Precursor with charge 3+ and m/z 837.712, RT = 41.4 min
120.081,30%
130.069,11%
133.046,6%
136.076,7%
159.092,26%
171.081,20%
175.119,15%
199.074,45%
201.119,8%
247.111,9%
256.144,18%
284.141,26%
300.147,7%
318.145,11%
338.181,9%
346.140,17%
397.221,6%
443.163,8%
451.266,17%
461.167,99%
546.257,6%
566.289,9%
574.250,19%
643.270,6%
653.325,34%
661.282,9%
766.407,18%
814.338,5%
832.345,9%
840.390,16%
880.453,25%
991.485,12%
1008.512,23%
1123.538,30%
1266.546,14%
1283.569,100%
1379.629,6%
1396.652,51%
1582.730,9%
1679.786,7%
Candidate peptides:
  [+26.0157]-DGFDISGNPWIC[+57.0215]DQNLSDLYR | probable, 90%
Modified residues: an acetaldehyde adduct on the N-terminus and carbamidomethylation on C12 | Calculated monoisotopic mass: 2510.1172 Da | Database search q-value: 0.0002 | Neutral mass: 2510.114 Da | Order not shown by the fragments: D1-F3, G7-N8
Identified fragments: y10 1283.569, b4 461.167, y11 1396.652, y5 653.325, imm(F) 120.081, y9 1123.538, int. PW 284.141, imm(W) 159.092, y7 880.453, y8 1008.512, b5 574.250, int. PW-CO 256.144, y6 766.407, y3 451.266, b3 346.140, y13++ 840.390, y1 175.119, y10-NH3 1266.546, y8-NH3 991.485, a3 318.145, b6 661.282, y2 338.181, b8 832.345, y12 1582.730, y4 566.289, y13 1679.786, imm(Y) 136.076, int. PWI 397.221, b6-H2O 643.270, a5 546.257, y11-NH3 1379.629, b8-H2O 814.338

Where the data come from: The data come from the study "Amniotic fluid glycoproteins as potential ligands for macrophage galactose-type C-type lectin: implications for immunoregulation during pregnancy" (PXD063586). The origin of the sample is Homo sapiens. Recorded for this sample: material: amniotic fluid. Protease for the digest: trypsin. Source instrument: Orbitrap Exploris 480.